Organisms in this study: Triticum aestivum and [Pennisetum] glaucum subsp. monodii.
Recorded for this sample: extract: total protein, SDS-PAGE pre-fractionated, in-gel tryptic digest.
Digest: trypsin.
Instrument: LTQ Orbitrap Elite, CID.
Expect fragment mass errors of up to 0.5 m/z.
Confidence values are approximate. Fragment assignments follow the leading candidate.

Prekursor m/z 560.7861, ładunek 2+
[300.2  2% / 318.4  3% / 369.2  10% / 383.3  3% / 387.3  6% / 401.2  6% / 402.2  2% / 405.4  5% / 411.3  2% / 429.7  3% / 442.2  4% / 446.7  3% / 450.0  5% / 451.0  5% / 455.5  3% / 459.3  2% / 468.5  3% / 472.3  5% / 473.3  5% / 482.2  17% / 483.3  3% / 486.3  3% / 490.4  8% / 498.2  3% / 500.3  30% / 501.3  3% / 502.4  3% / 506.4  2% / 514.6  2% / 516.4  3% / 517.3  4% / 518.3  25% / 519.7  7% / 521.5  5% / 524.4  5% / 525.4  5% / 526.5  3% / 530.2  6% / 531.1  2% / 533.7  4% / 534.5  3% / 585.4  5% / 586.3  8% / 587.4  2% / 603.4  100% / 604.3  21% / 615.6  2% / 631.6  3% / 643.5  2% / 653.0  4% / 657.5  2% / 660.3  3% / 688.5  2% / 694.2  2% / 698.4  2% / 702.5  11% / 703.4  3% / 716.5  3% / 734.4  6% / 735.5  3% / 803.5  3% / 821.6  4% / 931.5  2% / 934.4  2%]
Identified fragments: [(603.4, "y5"), (716.5, "y6"), (803.5, "y7"), (405.4, "b3"), (518.3, "b4"), (631.6, "b5"), (688.5, "b6"), (472.3, "y4-H2O"), (585.4, "y5-H2O"), (586.3, "y5-NH3"), (300.2, "b2-H2O"), (387.3, "b3-H2O"), (500.3, "b4-H2O"), (587.4, "y5-NH3 iso1"), (604.3, "y5 iso1")]
Candidate sequences:
  [+42.0106]-M[+15.9949]KSLLGEER, probability 99%
Explained intensity: 52%
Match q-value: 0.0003